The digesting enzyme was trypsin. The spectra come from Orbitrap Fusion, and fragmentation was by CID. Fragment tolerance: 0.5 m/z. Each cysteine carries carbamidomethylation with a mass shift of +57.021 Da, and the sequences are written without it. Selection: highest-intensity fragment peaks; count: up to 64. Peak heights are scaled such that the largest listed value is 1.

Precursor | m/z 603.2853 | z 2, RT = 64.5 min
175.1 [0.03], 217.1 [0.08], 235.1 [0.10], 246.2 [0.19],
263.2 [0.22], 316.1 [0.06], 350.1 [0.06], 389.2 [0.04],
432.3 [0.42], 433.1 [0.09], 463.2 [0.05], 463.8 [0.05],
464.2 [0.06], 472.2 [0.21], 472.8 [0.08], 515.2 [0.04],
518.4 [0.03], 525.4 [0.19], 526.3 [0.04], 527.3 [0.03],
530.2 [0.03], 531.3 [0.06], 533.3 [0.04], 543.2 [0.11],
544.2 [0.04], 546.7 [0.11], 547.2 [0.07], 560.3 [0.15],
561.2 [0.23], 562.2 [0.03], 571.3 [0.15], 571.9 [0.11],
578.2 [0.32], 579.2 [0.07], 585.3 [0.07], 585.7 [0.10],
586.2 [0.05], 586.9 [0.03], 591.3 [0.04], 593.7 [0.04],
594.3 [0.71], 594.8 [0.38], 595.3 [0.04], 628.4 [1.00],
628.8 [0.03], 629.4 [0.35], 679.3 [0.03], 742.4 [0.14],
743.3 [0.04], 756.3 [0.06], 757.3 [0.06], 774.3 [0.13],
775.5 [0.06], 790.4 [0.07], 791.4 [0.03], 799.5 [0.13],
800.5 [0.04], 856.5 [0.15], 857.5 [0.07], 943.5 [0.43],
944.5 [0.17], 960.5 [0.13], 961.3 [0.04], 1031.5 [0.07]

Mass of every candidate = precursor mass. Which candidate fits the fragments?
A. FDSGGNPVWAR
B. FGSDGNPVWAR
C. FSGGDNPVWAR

Option: A; peptide: FDSGGNPVWAR. Counting the matched b and y ions gives 18 for A, 13 for B and 14 for C.

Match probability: 0.99
Peak assignments: 628.4: y5; 594.3: parent-H2O^2; 943.5: y9; 432.3: y3; 578.2: b6; 561.2: b6-NH3; 263.2: b2; 472.2: y9^2; 246.2: y2; 944.5: y9 M+1; 560.3: b6-H2O; 856.5: y8; 742.4: y6; 774.3: b8; 960.5: b9; 799.5: y7; 235.1: a2; 433.1: y3 M+1; 1031.5: b10; 579.2: b6 M+1; 857.5: y8 M+1; 350.1: b3; 775.5: b8 M+1; 756.3: b8-H2O; 464.2: b5; 531.3: y4; 800.5: y7 M+1; 961.3: b9 M+1; 389.2: b4-H2O; 743.3: y6 M+1; 175.1: y1; 562.2: b6-NH3 M+1